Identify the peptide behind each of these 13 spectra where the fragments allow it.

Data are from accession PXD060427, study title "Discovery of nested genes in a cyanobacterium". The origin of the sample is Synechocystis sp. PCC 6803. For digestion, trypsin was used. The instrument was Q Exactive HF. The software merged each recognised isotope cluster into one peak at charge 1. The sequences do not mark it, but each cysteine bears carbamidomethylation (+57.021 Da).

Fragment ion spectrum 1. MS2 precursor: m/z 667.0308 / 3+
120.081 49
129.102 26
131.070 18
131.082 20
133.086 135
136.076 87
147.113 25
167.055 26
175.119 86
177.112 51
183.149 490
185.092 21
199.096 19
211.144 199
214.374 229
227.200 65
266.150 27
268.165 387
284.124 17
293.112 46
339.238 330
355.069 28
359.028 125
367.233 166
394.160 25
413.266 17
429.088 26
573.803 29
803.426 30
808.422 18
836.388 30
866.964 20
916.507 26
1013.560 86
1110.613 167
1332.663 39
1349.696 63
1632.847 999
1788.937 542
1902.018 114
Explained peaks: {"120.081": "imm F", "136.076": "imm Y", "175.119": "y1", "183.149": "a2", "185.092": "int PS", "211.144": "b2", "268.165": "b3", "293.112": "int YE", "339.238": "a4", "367.233": "b4", "808.422": "y14-17^2", "836.388": "y7", "1332.663": "y11-17", "1349.696": "y11", "1632.847": "y14", "1788.937": "y16", "1902.018": "y17"}
Putative IDs:
  PIGVPSVPFRLPGSQYER [90%]
Molecular formula: C92H143N25O25 | Calculated monoisotopic mass: 1998.0687 Da | Precursor error: +0.9 ppm | Explained intensity: 75%

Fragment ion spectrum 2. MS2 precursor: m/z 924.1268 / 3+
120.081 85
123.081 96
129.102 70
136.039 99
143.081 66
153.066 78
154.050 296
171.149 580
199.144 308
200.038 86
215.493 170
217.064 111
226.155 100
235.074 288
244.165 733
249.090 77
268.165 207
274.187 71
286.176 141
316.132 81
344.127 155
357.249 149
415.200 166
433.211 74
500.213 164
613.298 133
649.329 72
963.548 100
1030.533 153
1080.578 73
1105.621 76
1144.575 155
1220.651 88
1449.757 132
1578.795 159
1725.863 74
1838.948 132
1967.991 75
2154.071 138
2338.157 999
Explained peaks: {"120.081": "imm F", "129.102": "y1-18", "143.081": "int AA", "171.149": "a2", "199.144": "b2", "217.064": "int SM(+15.99)-18", "226.155": "y2-18", "235.074": "int SM(+15.99)", "244.165": "y2", "268.165": "b3-18", "286.176": "b3", "357.249": "y3", "415.200": "b4-18", "433.211": "b4", "500.213": "int PSWE", "613.298": "int PSWEL", "963.548": "y8", "1105.621": "y10", "1220.651": "y11", "1449.757": "y13", "1578.795": "y14", "1725.863": "y15", "1838.948": "y16", "1967.991": "y17", "2154.071": "y18", "2338.157": "y20"}
Putative IDs:
  VVSM(+15.99)PSWELFETQDAAYKESVLPK [99%]
Molecular formula: C126H192N28O40S | Calculated monoisotopic mass: 2769.3571 Da | Precursor error: +0.5 ppm | Explained intensity: 76%

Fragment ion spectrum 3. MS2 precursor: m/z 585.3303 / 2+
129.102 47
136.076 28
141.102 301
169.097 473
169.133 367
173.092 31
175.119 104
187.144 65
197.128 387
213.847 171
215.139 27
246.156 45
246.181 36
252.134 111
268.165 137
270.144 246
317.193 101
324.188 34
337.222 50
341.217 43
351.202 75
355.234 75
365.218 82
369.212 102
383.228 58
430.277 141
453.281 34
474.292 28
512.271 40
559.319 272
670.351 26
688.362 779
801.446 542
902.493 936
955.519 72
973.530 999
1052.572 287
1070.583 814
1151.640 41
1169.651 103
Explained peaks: {"141.102": "int PA-28", "169.097": "int PA", "169.133": "a2", "173.092": "int AT", "175.119": "y1", "187.144": "int TI-28", "197.128": "b2", "215.139": "int TI", "246.156": "y2", "252.134": "int PAT-18", "268.165": "b3", "270.144": "int PAT", "317.193": "y3", "341.217": "a4", "351.202": "b4-18", "369.212": "b4", "383.228": "int PATI", "430.277": "y4", "512.271": "int PATIE", "559.319": "y5", "670.351": "y6-18", "688.362": "y6", "801.446": "y7", "902.493": "y8", "955.519": "y9-18", "973.530": "y9", "1052.572": "y10-18", "1070.583": "y10", "1169.651": "parent"}
Putative IDs:
  VPATIEEIAAR [99%]
Molecular formula: C51H88N14O17 | Calculated monoisotopic mass: 1168.6452 Da | Precursor error: +0.7 ppm | Explained intensity: 92%

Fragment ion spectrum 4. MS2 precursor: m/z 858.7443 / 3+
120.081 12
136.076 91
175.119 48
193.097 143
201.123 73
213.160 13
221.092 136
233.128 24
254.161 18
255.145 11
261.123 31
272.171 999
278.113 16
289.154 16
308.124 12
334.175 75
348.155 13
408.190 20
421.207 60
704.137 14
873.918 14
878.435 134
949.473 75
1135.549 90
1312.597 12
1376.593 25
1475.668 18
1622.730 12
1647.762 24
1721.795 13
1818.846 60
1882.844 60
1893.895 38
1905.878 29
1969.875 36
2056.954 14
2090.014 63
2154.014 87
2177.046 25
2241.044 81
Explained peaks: {"120.081": "imm F", "136.076": "imm Y", "175.119": "y1", "193.097": "a2", "201.123": "int IS", "213.160": "int VL", "221.092": "b2", "233.128": "int PY-28", "254.161": "y2-18", "255.145": "y2-17", "261.123": "int PY", "272.171": "y2", "334.175": "b3", "348.155": "int SPY", "408.190": "int PYF", "421.207": "b4", "873.918": "y15^2", "1647.762": "y14", "1893.895": "y16", "2056.954": "y17", "2090.014": "y18-64", "2154.014": "y18", "2177.046": "y19-64", "2241.044": "y19"}
Putative IDs:
  GYISPYFVTDAERM(+15.99)EAVLEDPR [90%]
Molecular formula: C114H172N28O38S | Calculated monoisotopic mass: 2573.2108 Da | Precursor error: +0.1 ppm | Explained intensity: 77%

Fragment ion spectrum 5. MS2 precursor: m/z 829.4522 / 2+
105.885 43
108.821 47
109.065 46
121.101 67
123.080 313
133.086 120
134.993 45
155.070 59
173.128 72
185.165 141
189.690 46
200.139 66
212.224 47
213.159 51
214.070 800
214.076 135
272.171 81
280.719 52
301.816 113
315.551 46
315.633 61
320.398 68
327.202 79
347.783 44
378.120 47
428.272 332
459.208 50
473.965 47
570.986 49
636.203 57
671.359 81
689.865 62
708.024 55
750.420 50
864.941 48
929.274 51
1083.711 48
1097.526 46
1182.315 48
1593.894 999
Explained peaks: {"173.128": "a2", "272.171": "y2", "428.272": "y3", "459.208": "b4", "671.359": "b6"}
Putative IDs:
  SIEELVVVVM(+15.99)DRPR [90%]
Molecular formula: C71H124N20O23S | Calculated monoisotopic mass: 1656.8869 Da | Precursor error: +1.8 ppm | Explained intensity: 13%

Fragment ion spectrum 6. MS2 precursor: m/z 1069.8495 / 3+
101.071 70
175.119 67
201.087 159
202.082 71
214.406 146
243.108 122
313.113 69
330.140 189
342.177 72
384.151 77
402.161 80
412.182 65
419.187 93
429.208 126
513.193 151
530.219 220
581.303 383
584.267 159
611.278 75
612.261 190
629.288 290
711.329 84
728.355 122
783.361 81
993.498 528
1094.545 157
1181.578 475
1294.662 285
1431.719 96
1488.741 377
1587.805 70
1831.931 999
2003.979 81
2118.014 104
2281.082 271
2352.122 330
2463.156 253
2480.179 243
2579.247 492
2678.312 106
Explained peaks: {"101.071": "imm Q", "175.119": "y1", "201.087": "b2", "202.082": "int SN", "243.108": "int NQ", "330.140": "int SNQ", "342.177": "int NQV", "384.151": "b4-18", "402.161": "b4", "429.208": "int SNQV", "513.193": "b5-17", "530.219": "b5", "581.303": "y5", "611.278": "b6-18", "612.261": "b6-17", "629.288": "b6", "711.329": "b7-17", "728.355": "b7", "783.361": "y7", "993.498": "y9", "1094.545": "y10", "1181.578": "y11", "1294.662": "y12", "1431.719": "y13", "1488.741": "y14", "1587.805": "y15", "1831.931": "y17", "2003.979": "y19", "2118.014": "y20", "2281.082": "y21", "2352.122": "y22", "2463.156": "y23-17", "2480.179": "y23", "2579.247": "y24", "2678.312": "y25"}
Putative IDs:
  AESNQVVQAYNGDPFVGHLSTPISDSAFTR [99%]
Molecular formula: C140H211N39O48 | Calculated monoisotopic mass: 3206.5269 Da | Precursor error: -0.1 ppm | Explained intensity: 93%

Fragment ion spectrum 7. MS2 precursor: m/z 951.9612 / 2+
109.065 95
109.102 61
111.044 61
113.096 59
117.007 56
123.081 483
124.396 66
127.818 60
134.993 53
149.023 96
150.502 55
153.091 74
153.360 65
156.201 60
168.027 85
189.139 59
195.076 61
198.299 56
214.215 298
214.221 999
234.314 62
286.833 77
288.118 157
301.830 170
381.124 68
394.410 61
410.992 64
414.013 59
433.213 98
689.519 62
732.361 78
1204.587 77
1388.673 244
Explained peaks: {"288.118": "b3", "433.213": "y4", "732.361": "y7", "1204.587": "y12", "1388.673": "y14"}
Putative IDs:
  TGEINPSGNSITEGIGNSR [90%]
Molecular formula: C76H127N25O32 | Calculated monoisotopic mass: 1901.9079 Da | Precursor error: -0.0 ppm | Explained intensity: 16%

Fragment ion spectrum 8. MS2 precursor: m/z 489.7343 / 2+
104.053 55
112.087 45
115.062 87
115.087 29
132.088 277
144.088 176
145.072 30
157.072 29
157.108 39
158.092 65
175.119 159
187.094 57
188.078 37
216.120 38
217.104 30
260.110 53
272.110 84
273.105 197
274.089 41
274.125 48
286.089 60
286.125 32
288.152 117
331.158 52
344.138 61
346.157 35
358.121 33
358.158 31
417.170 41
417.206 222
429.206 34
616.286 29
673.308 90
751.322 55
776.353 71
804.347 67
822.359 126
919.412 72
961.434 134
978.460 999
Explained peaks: {"104.053": "imm M", "112.087": "imm R-17", "157.108": "y1-18", "158.092": "y1-17", "175.119": "y1", "346.157": "y3-17", "616.286": "b5", "673.308": "b6", "751.322": "y6", "776.353": "a7", "804.347": "b7", "822.359": "y7", "978.460": "parent"}
Putative IDs:
  RAMEQGMR [99%]
Molecular formula: C37H67N15O12S2 | Calculated monoisotopic mass: 977.4535 Da | Precursor error: +0.6 ppm | Explained intensity: 47%

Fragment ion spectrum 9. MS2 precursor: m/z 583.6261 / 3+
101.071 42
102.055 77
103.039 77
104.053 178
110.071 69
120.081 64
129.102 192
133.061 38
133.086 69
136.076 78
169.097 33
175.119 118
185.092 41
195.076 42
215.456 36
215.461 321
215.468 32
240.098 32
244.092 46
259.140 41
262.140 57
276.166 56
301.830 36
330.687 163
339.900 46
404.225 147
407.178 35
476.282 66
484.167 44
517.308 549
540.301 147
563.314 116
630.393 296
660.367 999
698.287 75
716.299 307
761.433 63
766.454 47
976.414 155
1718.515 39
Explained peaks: {"102.055": "a1", "110.071": "imm H", "120.081": "imm F", "136.076": "imm Y", "175.119": "y1", "185.092": "int PS", "330.687": "y6^2", "407.178": "b7^2", "476.282": "y4", "563.314": "y5", "660.367": "y6", "698.287": "b6-18", "716.299": "b6", "976.414": "b8"}
Putative IDs:
  ESHTNFPYIPSSTIR [95%]
Molecular formula: C78H117N21O25 | Calculated monoisotopic mass: 1747.8529 Da | Precursor error: +2.0 ppm | Explained intensity: 47%

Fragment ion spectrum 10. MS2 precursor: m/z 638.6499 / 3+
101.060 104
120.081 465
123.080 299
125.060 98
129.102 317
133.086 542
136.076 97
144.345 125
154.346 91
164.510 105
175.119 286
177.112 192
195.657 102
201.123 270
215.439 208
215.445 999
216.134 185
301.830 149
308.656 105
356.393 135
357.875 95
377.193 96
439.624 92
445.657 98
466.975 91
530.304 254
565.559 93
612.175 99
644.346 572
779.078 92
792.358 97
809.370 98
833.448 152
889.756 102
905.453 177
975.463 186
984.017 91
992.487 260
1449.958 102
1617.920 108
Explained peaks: {"120.081": "imm F", "175.119": "y1", "216.134": "b2", "530.304": "y4", "644.346": "y5", "809.370": "b7", "905.453": "y7", "975.463": "y8-17", "992.487": "y8"}
Putative IDs:
  SKFTDETLSNFNNQLR [90%]
Molecular formula: C82H128N24O29 | Calculated monoisotopic mass: 1912.9279 Da | Precursor error: -0.0 ppm | Explained intensity: 32%

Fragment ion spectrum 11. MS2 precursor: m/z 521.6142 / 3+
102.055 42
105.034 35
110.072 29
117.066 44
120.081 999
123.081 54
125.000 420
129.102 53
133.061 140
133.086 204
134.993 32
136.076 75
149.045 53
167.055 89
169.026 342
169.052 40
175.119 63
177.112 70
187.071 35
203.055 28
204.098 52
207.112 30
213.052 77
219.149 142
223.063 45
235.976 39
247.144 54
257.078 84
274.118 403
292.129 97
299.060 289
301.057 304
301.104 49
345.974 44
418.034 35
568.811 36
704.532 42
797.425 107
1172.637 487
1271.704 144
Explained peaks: {"102.055": "imm E", "117.066": "a2", "120.081": "imm F", "175.119": "y1", "219.149": "int FV-28", "247.144": "int FV", "274.118": "b3-18", "292.129": "b3", "797.425": "y7-17", "1172.637": "y11", "1271.704": "y12"}
Putative IDs:
  GSFVSTGLPERVTGR [60%]
  anything else [40%]

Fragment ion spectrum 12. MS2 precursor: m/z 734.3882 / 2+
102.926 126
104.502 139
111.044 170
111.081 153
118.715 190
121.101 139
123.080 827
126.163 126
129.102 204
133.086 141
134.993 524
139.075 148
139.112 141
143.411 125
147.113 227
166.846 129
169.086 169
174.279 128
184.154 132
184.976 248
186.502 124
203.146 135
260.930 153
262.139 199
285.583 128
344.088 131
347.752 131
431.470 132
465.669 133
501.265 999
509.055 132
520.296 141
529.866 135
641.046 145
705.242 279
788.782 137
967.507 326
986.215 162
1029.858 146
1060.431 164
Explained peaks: {"129.102": "y1-18", "147.113": "y1", "262.139": "y2", "501.265": "y5", "967.507": "b9"}
Putative IDs:
  (-17.03)-QITELGDKVPAADK [60%]
  anything else [40%]

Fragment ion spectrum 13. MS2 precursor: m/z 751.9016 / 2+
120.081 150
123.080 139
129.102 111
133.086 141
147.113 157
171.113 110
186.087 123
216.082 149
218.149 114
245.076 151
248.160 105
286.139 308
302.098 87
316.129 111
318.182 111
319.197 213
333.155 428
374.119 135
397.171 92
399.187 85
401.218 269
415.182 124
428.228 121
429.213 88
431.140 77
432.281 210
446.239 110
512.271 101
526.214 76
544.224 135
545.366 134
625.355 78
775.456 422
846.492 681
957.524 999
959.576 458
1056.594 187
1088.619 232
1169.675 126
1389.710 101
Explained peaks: {"129.102": "y1-18", "147.113": "y1", "171.113": "b2", "245.076": "int DE", "248.160": "y2", "286.139": "b3", "302.098": "int GDE", "319.197": "y3", "374.119": "int DEE", "397.171": "b4-18", "415.182": "b4", "431.140": "int GDEE", "432.281": "y4", "526.214": "b5-18", "544.224": "b5", "545.366": "y5", "775.456": "y7", "846.492": "y8", "959.576": "y9", "1088.619": "y10", "1389.710": "y13"}
Putative IDs:
  LGDEELATEILATK [99%]
Molecular formula: C65H111N15O25 | Calculated monoisotopic mass: 1501.7876 Da | Precursor error: +0.7 ppm | Explained intensity: 53%